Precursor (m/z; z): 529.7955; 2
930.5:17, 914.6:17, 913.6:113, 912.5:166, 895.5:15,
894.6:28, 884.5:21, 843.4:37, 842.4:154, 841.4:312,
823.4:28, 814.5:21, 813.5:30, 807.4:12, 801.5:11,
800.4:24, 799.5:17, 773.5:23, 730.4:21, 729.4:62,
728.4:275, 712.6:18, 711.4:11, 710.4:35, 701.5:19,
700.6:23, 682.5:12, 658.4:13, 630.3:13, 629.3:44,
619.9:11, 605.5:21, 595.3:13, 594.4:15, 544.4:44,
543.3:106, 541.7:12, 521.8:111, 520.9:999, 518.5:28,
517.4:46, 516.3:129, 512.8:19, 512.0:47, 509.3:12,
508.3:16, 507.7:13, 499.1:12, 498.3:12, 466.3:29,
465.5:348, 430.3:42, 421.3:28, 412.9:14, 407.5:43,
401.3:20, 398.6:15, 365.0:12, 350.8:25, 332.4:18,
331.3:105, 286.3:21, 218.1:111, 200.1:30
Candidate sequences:
1) ERDDLVIAK 0.99
Mods: none; Calculated mass: 1057.5768 Da; Intensity explained: 80%; Organism: Magallana gigas
Matched peaks:
* 218.1 = y2
* 331.3 = y3
* 430.3 = y4
* 543.3 = y5
* 773.5 = y7
* 465.5 = y8++
* 286.3 = b2
* 516.3 = b4
* 629.3 = b5
* 728.4 = b6
* 841.4 = b7
* 912.5 = b8
* 200.1 = y2-H2O
* 710.4 = b6-H2O
* 823.4 = b7-H2O
* 894.6 = b8-H2O
* 813.5 = a7
* 884.5 = a8
* 520.9 = parent-H2O++
* 517.4 = b4 13C
* 544.4 = y5 13C
* 630.3 = b5 13C
* 729.4 = b6 13C
* 842.4 = b7 13C
* 913.6 = b8 13C

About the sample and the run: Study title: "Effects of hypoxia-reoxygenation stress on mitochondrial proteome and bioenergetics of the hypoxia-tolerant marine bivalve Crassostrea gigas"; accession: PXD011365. Source species: Magallana gigas. Experimental condition: material: gill mitochondria; extract: phosphoprotein-enriched mitochondrial proteins. Cleavage enzyme: trypsin. The fragment scans are low resolution (about ±0.5 m/z).